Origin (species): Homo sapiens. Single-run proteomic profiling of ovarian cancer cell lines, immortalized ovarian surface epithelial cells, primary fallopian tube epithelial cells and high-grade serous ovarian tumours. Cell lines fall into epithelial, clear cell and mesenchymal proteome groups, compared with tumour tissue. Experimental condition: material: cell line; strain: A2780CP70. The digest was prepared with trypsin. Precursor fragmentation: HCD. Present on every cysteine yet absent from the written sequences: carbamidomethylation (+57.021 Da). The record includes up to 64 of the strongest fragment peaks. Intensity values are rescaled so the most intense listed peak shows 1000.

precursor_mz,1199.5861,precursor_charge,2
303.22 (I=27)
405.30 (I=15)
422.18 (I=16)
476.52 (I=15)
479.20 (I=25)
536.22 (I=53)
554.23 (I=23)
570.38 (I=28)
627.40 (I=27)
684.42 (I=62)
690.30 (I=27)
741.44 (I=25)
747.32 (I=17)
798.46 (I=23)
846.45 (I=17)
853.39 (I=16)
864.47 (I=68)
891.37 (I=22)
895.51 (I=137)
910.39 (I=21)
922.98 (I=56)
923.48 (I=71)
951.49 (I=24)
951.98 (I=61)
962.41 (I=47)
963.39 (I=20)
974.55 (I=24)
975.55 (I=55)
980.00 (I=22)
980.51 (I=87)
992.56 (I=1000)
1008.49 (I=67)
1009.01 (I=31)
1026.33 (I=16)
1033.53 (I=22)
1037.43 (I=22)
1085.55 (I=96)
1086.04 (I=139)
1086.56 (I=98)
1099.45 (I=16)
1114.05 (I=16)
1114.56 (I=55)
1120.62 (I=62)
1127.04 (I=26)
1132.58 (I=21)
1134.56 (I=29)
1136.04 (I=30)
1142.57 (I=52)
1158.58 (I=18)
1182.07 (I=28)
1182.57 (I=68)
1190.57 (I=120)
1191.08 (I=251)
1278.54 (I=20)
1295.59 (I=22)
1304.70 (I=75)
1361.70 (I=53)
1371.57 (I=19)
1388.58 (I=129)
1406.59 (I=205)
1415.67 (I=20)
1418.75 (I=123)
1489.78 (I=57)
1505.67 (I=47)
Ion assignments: y2 = 303.22, y5 = 570.38, y6 = 627.40, y7 = 684.42, y8 = 741.44, y9 = 798.46, y10 = 895.51, y11 = 992.56, y12 = 1120.62, y14 = 1304.70, y15 = 1361.70, y16 = 1418.75, y17 = 1489.78, y22 2+ = 922.98, y23 2+ = 951.49, y24 2+ = 980.00, y25 2+ = 1008.49, y27 2+ = 1085.55, y28 2+ = 1114.05, y29 2+ = 1142.57, b9 = 554.23, b16 = 1037.43, b19 = 1278.54, b20 = 1406.59, y11-NH3 = 975.55, b7-H2O = 422.18, b8-H2O = 479.20, b9-H2O = 536.22, b11-H2O = 690.30, b12-H2O = 747.32, b14-H2O = 891.37, b15-H2O = 962.41, b20-H2O = 1388.58, parent-H2O 2+ = 1190.57, parent-NH3 2+ = 1191.08, y22 2+ 13C = 923.48
Call: GGGGPGGGGPGGGSAGGPSQPPGGGGPGIRK
Assignment confidence: 99%
Alternatives: none found
Calculated monoisotopic mass: 2397.1534 Da | Share of listed intensity explained: 75% | Taxon: Homo sapiens | Measured neutral mass: 2397.158 Da | Stretches of unproven order: P5-G6, P10-S14, P18-S19, P27-I29, R30-K31